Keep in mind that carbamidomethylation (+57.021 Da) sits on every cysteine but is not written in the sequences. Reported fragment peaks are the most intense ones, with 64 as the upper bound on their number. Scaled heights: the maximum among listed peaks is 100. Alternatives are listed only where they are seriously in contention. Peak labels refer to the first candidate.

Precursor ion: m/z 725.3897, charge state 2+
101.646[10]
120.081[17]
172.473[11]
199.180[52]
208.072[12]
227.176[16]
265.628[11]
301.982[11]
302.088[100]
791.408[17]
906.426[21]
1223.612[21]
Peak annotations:
791.408	y7+
906.426	y8+ +D
1223.612	y11+ +FGL
227.176	b2+ +II
199.180	a2+
120.081	immonium F
Likeliest peptide: IIFGLDSFGDIPR
Reliability: high
Chemical formula: C68H104N16O19
Calculated mass: 1448.7664 Da
Mass error: -1.0 ppm
Matched intensity: 48%
Cleavages seen: 3 of 12
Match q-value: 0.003
Species: Liquorilactobacillus hordei
Precursor neutral mass: 1448.765 Da
Order taken from the database: F3-L5, S7-R13

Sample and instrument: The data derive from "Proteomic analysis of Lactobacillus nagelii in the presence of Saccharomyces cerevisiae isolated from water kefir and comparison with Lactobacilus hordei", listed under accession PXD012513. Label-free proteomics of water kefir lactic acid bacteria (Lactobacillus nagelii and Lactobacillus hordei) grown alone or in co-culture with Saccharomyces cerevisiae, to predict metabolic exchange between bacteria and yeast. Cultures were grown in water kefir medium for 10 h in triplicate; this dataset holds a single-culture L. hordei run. Conditions of this sample: organism: Liquorilactobacillus hordei; strain: TMW 1.1822; material: whole culture cells; treatment: none (single culture); time: 10 hour; medium: water kefir medium. Digestion enzyme: trypsin. Instrument: Q Exactive HF; fragmentation: HCD.